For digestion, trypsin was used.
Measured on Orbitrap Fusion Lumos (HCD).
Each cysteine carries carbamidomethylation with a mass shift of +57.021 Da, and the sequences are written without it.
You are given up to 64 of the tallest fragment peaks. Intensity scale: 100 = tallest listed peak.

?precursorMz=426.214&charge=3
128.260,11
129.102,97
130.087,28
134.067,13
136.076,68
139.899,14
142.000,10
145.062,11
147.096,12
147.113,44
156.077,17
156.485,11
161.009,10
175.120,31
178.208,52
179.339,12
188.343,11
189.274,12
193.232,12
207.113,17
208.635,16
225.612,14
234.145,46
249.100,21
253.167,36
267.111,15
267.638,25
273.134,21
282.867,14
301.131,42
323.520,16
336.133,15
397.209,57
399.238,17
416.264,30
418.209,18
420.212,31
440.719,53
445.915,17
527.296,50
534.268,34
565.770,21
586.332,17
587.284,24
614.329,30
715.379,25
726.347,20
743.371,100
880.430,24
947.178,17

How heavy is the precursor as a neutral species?
Neutral mass = 3 × (m/z − 1.00728) = 1275.620 Da.

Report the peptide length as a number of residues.
Residues: 10.

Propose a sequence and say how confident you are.
LREQSEHYSK (0.99)

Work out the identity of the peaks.
b6 at 743.371; y1-18 at 129.102; immonium Y at 136.076; y3 at 397.209; b7^2 at 440.719; b4 at 527.296; y2 at 234.145; y1 at 147.113; int HY at 301.131; b2-17 at 253.167; y4 at 534.268; p-18^3 at 420.212; b5 at 614.329; y1-17 at 130.087; y4^2 at 267.638; a6 at 715.379; b7 at 880.430; int HY-28 at 273.134; int EH-18 at 249.100; b9^2 at 565.770; b6-17 at 726.347; b3 at 399.238; a5 at 586.332; int EH at 267.111

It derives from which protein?
Serine/threonine-protein kinase MRCK alpha (CDC42BPA, Q5VT25), residues 648 to 657.